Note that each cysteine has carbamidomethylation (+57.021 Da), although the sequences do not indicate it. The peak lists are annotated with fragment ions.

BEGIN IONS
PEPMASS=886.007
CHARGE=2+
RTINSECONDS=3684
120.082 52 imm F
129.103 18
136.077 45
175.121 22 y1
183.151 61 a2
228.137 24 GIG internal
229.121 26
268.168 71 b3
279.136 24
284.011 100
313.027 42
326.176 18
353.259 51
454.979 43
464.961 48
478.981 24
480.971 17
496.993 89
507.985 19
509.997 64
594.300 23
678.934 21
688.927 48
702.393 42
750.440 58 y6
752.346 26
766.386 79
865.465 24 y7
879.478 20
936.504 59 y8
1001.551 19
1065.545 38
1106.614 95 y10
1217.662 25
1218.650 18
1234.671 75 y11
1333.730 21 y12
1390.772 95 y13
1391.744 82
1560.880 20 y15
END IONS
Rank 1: PIGIGVQGLADAFILMR
Estimated probability: 99%
Theoretical neutral mass: 1769.9862 Da
Explained intensity: 39%
Residues the ladder does not order: P1-I2, G8-L9, A12-M16

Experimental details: The material is from Homo sapiens. The protease used was trypsin. Fragmentation method: HCD.